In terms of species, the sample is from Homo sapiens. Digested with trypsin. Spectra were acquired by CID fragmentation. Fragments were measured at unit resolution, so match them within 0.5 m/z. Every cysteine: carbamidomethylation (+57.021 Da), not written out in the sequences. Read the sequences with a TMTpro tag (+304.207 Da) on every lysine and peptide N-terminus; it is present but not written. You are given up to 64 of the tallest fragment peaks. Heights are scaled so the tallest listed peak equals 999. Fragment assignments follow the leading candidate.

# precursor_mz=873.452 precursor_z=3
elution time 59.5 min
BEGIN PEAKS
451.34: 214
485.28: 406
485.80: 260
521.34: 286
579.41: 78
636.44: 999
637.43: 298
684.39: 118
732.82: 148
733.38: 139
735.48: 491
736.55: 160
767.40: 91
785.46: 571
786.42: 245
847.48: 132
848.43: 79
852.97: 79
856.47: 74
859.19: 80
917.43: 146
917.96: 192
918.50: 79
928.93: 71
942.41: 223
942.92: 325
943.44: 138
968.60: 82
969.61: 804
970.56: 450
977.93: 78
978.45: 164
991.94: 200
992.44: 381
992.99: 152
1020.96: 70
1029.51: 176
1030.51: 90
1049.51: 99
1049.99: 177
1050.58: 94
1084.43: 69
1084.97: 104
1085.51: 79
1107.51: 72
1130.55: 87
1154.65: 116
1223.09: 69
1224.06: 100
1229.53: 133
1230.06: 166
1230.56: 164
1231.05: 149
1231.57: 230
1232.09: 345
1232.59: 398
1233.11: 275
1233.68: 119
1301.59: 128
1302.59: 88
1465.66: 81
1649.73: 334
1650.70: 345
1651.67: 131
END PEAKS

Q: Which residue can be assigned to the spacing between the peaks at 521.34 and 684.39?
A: The gap comes to 163.05. The residue that fits is tyrosine (Y), residue mass 163.06.

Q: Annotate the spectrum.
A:
y1 451.34
y6^2 485.28
b2 521.34
y2 579.41
y3 636.44
y3 isotope 637.43
b3 684.39
y4 735.48
y4 isotope 736.55
b4-H2O 767.40
b4 785.46
b4 isotope 786.42
y14^2 917.96
b14^2 942.92
y6 969.61
y6 isotope 970.56
b15^2 992.44
b16^2 1020.96
b6 1029.51
b6 isotope 1030.51
y16^2 1049.99
b17^2 1084.97
y17^2 1107.51
b7 1130.55
y8 1154.65
b9 1301.59
b9 isotope 1302.59
b12 1649.73
b12 isotope 1650.70

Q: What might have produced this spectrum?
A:
1) TDYTPFTGNYGQPHVGQK (prob. 99%)

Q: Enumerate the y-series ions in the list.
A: y1, y2, y3, y4, y6, y8, y14, y16 and y17.